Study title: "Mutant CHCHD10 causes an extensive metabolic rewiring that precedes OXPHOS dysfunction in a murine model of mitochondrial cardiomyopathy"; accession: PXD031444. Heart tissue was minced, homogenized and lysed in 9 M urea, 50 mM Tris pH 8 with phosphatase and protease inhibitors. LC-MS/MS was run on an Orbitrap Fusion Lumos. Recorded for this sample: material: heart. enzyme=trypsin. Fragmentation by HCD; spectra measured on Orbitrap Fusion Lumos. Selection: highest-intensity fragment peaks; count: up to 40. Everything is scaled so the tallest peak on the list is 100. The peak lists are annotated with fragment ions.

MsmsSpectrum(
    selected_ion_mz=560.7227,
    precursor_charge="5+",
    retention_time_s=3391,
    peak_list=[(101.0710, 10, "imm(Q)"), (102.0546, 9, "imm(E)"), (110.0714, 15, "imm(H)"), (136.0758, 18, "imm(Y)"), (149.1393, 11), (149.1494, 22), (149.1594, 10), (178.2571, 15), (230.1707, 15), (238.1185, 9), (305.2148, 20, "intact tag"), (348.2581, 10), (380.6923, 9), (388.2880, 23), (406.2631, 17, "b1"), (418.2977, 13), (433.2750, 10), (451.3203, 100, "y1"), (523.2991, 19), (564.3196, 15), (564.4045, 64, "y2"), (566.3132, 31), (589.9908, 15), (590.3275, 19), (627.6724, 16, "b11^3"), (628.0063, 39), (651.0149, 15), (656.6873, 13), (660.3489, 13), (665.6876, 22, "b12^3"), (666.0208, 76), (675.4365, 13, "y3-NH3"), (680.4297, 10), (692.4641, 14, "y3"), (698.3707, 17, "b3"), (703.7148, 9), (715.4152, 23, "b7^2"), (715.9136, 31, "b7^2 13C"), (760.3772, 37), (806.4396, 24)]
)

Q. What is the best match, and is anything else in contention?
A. [TMTpro]-TYEEGLK[TMTpro]HEANNLQLK[TMTpro] - very strong